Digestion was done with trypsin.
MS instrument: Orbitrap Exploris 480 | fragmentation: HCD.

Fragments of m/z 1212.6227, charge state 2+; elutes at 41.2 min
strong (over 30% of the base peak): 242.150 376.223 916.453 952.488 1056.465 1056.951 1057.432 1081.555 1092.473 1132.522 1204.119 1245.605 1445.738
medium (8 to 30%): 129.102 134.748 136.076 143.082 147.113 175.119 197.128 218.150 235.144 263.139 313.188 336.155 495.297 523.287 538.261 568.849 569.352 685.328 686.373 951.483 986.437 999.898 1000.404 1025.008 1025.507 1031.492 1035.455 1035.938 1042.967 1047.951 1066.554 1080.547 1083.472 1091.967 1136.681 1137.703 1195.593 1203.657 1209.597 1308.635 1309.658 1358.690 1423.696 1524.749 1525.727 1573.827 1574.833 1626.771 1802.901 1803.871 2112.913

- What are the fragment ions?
  - 1081.555: y18(2+)
- 1204.119: parent-NH3(2+)
- 1132.522: y9
- 916.453: y7
- 1445.738: y12
- 1245.605: y10
- 376.223: b3
- 263.139: b2
- 136.076: Y immonium
- 1025.507: y17(2+) M+1
- 1358.690: y11
- 523.287: b4
- 1802.901: y15
- 235.144: a2
- 175.119: y1
- 1025.008: y17(2+)
- 1031.492: y8
- 495.297: a4
- 951.483: y16(2+)
- 1574.833: y13 M+1
- 1573.827: y13
- 1066.554: b9

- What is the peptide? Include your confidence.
  1) YVLFVNDKSLLTDSYSQYLR (99%)
Probably co-isolated: TAYFNTTTTDVEGAPGLFFESR [z=2] - b3 336.155, y4 538.261, y5 685.328, y8 952.488, y10 1080.547, y11 1209.597